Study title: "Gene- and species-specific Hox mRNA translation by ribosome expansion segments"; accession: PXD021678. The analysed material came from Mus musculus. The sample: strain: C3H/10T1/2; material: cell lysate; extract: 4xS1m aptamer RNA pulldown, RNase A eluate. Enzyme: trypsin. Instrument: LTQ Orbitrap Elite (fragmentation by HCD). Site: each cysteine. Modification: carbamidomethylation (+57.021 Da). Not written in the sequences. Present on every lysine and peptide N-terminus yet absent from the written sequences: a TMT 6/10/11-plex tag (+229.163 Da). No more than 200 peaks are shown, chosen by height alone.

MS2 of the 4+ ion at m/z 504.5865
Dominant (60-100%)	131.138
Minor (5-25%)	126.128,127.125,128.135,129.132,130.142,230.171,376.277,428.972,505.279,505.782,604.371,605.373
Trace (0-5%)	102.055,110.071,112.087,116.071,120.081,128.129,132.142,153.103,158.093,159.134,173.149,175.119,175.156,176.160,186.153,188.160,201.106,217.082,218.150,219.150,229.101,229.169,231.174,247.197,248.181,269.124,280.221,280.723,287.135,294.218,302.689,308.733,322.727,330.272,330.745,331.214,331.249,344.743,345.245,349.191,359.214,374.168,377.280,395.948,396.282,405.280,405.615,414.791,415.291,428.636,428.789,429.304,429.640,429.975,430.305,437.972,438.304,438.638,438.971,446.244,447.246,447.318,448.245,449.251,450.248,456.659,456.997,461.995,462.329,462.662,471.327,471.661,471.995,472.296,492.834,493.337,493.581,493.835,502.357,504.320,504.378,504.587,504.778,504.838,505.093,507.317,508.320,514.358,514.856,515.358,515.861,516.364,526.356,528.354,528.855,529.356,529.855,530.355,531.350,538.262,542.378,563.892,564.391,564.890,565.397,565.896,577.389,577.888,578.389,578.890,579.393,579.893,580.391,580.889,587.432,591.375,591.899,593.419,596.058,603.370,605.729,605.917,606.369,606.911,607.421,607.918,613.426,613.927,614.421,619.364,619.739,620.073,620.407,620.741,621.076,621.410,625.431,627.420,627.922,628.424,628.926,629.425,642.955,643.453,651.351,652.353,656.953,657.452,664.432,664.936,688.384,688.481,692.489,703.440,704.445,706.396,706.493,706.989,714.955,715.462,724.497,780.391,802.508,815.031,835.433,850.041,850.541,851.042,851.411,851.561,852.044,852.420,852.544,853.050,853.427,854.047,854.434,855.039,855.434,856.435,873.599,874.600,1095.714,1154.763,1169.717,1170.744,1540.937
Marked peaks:
m/z 376.28: y1
m/z 507.32: y2
m/z 604.37: y3
m/z 302.69: y3(2+)
m/z 703.44: y4
m/z 802.51: y5
m/z 664.43: y8(2+)
m/z 714.96: y9(2+)
m/z 587.43: b1
m/z 294.22: b1(2+)
m/z 688.48: b2
m/z 344.74: b2(2+)
m/z 428.79: b4(2+)
m/z 607.42: b5(2+)
m/z 405.28: b5(3+)
m/z 656.95: b6(2+)
m/z 438.30: b6(3+)
m/z 706.49: b7(2+)
m/z 471.33: b7(3+)
m/z 504.59: p(4+)
m/z 526.36: int. PAK
m/z 724.50: int. PAKVV
m/z 230.17: tag ion
m/z 126.13: reporter ion
m/z 127.13: reporter ion
m/z 128.13: reporter ion
m/z 128.14: reporter ion
m/z 129.13: reporter ion
m/z 130.14: reporter ion
m/z 131.14: reporter ion
m/z 132.14: reporter ion M+1
m/z 231.17: tag ion M+1
m/z 345.25: b2(2+) M+1
m/z 377.28: y1 M+1
m/z 405.62: b5(3+) M+1
m/z 438.64: b6(3+) M+1
m/z 438.97: b6(3+) M+2
m/z 471.66: b7(3+) M+1
m/z 472.00: b7(3+) M+2
m/z 504.84: p(4+) M+1
m/z 505.09: p(4+) M+2
m/z 508.32: y2 M+1
m/z 605.37: y3 M+1
m/z 607.92: b5(2+) M+1
m/z 657.45: b6(2+) M+1
m/z 664.94: y8(2+) M+1
m/z 704.45: y4 M+1
m/z 706.99: b7(2+) M+1
m/z 715.46: y9(2+) M+1
Sequence: KTPAKVVPMK
Chance of being right: 99%
Calculated mass: 2014.3148 Da
Share of listed intensity explained: 61%
Cleavages seen: 8 of 9
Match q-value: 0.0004
Species: Mus musculus
Precursor neutral mass: 2014.317 Da